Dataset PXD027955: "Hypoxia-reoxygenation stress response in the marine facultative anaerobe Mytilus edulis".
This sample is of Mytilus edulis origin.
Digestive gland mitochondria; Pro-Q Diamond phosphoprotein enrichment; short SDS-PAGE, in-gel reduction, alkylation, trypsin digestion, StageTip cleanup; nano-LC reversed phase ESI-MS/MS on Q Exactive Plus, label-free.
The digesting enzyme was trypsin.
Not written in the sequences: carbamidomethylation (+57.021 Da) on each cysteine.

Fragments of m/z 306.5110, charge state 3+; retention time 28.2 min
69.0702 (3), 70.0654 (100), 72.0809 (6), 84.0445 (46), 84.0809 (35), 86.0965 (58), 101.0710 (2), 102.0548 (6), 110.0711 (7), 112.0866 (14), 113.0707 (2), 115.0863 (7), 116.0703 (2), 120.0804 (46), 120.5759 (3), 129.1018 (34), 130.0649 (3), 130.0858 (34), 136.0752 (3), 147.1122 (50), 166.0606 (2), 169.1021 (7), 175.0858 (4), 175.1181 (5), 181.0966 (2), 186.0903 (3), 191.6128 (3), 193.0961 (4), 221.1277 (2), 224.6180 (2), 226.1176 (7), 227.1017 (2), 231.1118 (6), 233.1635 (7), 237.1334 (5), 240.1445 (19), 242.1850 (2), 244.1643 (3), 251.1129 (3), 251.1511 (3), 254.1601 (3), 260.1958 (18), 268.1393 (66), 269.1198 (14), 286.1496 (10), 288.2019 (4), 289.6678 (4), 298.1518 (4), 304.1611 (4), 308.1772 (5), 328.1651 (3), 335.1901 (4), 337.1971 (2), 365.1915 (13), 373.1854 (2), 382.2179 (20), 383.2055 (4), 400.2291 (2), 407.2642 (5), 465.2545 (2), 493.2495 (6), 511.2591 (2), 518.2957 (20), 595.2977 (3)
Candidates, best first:
1. ERPQFIK | confident, 99%
PTMs: none; Monoisotopic mass: 916.5131 Da; Error: -2.0 ppm; Bonds covered: 5 of 6; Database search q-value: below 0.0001; Source protein: NRCAM (MEDL_4160, A0A8S3Q1P9); Taxon: Mytilus edulis; Precursor neutral mass: 916.511 Da
Peak identities: 147.1122 = y1 | 260.1958 = y2 | 407.2642 = y3 | 286.1496 = b2 | 383.2055 = b3 | 511.2591 = b4 | 129.1018 = y1-H2O | 130.0858 = y1-NH3 | 242.1850 = y2-H2O | 518.2957 = y4-NH3 | 308.1772 = y5-NH3++ | 268.1393 = b2-H2O | 269.1198 = b2-NH3 | 365.1915 = b3-H2O | 493.2495 = b4-H2O | 102.0548 = a1 | 226.1176 = internal-PQ | 254.1601 = internal-RP | 373.1854 = internal-PQF | 382.2179 = internal-RPQ | 70.0654 = Imm-P | 84.0445 = Imm-E-H2O | 84.0809 = Imm-K-NH3 | 86.0965 = Imm-L/I | 101.0710 = Imm-Q | 112.0866 = Imm-R-NH3 | 120.0804 = Imm-F